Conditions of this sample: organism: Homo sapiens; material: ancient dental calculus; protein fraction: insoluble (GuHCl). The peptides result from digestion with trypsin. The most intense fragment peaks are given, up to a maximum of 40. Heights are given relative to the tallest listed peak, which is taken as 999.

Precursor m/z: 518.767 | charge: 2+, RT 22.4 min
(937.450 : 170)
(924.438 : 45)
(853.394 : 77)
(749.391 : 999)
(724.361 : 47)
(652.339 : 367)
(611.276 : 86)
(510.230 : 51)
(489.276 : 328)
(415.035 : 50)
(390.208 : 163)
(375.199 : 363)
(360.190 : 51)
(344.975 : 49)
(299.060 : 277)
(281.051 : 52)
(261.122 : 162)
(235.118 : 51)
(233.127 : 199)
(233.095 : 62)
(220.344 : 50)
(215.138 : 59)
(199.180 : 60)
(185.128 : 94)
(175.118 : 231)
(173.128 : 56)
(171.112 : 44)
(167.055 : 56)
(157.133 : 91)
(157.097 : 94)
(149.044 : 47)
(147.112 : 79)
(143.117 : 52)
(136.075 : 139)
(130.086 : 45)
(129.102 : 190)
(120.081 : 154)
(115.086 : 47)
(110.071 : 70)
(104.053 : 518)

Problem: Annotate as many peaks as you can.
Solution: [(104.053, "Imm-M"), (129.102, "a2"), (136.075, "Imm-Y"), (157.097, "b2"), (175.118, "y1"), (233.127, "int(PY-CO)"), (261.122, "int(PY)"), (360.190, "int(PYV)"), (375.199, "y6 2+"), (390.208, "y3"), (489.276, "y4"), (652.339, "y5"), (749.391, "y6"), (937.450, "y8")]

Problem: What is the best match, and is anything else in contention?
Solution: VGMPYVSQR
Confidence: almost certain, 99%

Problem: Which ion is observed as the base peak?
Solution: Ion y6 is the peak at m/z 749.391: the last 6 residues (PYVSQR), charge 1+.